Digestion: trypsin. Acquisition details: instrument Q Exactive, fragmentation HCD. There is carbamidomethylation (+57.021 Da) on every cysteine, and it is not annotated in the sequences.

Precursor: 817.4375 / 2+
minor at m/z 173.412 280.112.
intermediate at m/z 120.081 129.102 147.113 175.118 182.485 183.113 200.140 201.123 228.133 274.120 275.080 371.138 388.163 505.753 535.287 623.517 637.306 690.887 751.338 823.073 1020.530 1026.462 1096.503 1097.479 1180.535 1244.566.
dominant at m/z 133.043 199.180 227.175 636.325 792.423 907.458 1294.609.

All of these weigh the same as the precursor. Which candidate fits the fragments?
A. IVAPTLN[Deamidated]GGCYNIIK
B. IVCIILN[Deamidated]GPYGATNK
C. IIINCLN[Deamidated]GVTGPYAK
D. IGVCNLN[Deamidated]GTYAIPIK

(C)
b and y ions matched in the spectrum: 1 for A, 1 for B, 8 for C and 1 for D.

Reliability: very strong
Peaks accounted for: 147.113 (y1); 535.287 (y5); 636.325 (y6); 792.423 (y8); 907.458 (y9); 1020.530 (y10); 1294.609 (y12); 227.175 (b2); 129.102 (y1-H2O); 200.140 (y2-H2O); 201.123 (y2-NH3); 199.180 (a2); 228.133 (internal IN); 274.120 (internal CL); 275.080 (internal NC); 388.163 (internal INC); 133.043 (imm(C(cam)))